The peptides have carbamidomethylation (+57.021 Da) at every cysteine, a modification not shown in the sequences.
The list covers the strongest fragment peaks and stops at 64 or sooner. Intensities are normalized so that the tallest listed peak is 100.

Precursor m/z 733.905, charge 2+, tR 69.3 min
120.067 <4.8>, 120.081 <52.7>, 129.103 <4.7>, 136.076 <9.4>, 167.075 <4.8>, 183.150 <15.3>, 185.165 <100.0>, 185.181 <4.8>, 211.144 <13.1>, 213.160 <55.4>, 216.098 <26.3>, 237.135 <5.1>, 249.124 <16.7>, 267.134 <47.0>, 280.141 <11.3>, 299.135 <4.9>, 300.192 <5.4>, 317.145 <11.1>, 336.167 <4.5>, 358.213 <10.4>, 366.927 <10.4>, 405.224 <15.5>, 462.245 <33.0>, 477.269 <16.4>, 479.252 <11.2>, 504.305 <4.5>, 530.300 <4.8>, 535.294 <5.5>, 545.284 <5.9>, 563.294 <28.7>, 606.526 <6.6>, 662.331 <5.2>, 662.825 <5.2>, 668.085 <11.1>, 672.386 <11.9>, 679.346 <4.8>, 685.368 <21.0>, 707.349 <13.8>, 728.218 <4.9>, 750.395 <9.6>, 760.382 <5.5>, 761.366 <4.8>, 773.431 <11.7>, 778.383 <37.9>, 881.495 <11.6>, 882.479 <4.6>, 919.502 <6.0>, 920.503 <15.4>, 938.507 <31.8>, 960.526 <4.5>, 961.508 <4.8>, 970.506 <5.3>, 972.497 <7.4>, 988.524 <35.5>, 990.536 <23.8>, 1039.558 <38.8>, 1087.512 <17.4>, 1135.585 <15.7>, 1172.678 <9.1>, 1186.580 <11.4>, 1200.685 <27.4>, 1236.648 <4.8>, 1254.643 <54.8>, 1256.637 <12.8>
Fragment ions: 120.067 -> y1; 120.081 -> immonium F; 183.150 -> internal-PI-28; 185.165 -> a2; 211.144 -> internal-PI; 213.160 -> b2; 216.098 -> internal-SQ; 237.135 -> internal-VH; 249.124 -> y2-18; 267.134 -> y2; 299.135 -> internal-SQT-18; 300.192 -> b3; 317.145 -> internal-SQT; 358.213 -> internal-PIF; 405.224 -> internal-PVHA; 477.269 -> y4; 530.300 -> y5-18; 535.294 -> b11-18^2; 685.368 -> y6; 881.495 -> y8; 919.502 -> b9; 920.503 -> y9-18; 938.507 -> y9; 990.536 -> b10; 1039.558 -> y10; 1172.678 -> a12; 1200.685 -> b12; 1236.648 -> y12-18; 1254.643 -> y12
Potential peptides:
* LVSQTGPVHAPIFT 99%
Molecular formula: C68H107N17O19; Calculated monoisotopic mass: 1465.7929 Da; Backbone bonds with an ion: 10 of 13; From protein: Interleukin enhancer-binding factor 3 (ILF3, Q12906); Protein positions: 420-433; Taxon: Homo sapiens; Measured neutral mass: 1465.795 Da; Stretches of unproven order: L1-V2, P7-V8, P11-I12

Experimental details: The sample was taken from Homo sapiens. Sample conditions: run type: fraction series; strain: HEK293; material: cells; dose: 25 µg peptide; fraction: 05. The data were collected using HCD fragmentation.